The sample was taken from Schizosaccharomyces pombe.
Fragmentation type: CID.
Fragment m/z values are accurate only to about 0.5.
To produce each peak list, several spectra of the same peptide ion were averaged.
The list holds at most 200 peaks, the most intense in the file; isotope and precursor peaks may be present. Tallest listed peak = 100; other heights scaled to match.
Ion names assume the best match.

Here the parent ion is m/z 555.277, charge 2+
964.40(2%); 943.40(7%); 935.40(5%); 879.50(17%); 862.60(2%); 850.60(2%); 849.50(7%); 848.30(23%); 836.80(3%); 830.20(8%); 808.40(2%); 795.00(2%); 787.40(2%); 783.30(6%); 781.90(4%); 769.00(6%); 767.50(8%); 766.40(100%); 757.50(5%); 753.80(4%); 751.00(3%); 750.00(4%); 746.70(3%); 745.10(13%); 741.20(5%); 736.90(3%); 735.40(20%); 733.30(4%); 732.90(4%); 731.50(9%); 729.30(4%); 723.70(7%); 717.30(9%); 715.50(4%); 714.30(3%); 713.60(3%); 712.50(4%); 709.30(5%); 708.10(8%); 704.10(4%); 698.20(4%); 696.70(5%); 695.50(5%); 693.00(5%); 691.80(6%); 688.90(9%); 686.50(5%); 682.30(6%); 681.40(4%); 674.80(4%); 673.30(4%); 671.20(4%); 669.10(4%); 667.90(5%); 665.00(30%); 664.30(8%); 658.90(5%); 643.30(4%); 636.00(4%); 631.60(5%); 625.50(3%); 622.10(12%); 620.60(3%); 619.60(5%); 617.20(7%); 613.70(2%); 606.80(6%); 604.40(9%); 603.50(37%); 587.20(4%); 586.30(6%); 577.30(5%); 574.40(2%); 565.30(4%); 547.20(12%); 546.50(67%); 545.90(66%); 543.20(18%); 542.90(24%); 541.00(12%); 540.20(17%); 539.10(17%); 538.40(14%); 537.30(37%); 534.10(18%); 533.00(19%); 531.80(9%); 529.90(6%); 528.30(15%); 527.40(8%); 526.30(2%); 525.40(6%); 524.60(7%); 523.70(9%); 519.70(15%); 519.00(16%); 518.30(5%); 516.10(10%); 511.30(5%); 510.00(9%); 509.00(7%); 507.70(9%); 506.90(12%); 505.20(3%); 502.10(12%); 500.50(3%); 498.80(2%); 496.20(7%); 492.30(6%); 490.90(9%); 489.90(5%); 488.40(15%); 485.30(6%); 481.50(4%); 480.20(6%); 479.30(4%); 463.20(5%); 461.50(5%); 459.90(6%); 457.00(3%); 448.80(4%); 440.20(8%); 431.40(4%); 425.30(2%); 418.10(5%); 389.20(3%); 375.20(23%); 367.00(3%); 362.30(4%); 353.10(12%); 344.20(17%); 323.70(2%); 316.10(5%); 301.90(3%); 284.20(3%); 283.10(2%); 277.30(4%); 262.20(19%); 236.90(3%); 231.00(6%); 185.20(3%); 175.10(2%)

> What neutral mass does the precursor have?
From (m/z − 1.00728) × 2 we get 1108.539 Da.

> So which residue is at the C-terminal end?
That is arginine (R).

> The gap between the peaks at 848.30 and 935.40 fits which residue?
The match is serine (S): gap 87.10, residue mass 87.03.

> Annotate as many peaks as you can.
m/z 175.10: y(1)
m/z 262.20: y(2)
m/z 344.20: b(3)
m/z 375.20: y(3)
m/z 488.40: y(4)
m/z 546.50: precursor-H2O(2+)
m/z 603.50: y(5)
m/z 604.40: y(5) 13C
m/z 717.30: b(6)-H2O
m/z 735.40: b(6)
m/z 766.40: y(6)
m/z 767.50: y(6) 13C
m/z 848.30: b(7)
m/z 879.50: y(7)
m/z 935.40: b(8)

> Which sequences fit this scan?
* DDIYDILSR | very high

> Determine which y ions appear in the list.
y1, y2, y3, y4, y5, y6 and y7.

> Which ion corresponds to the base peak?
Assignment for m/z 766.40: y(6), i.e. the last 6 residues (YDILSR), charge 1+.

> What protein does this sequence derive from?
DNA replication licensing factor mcm4 (mcm4, P29458), residues 491 to 499.

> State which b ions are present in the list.
b3, b6, b7 and b8.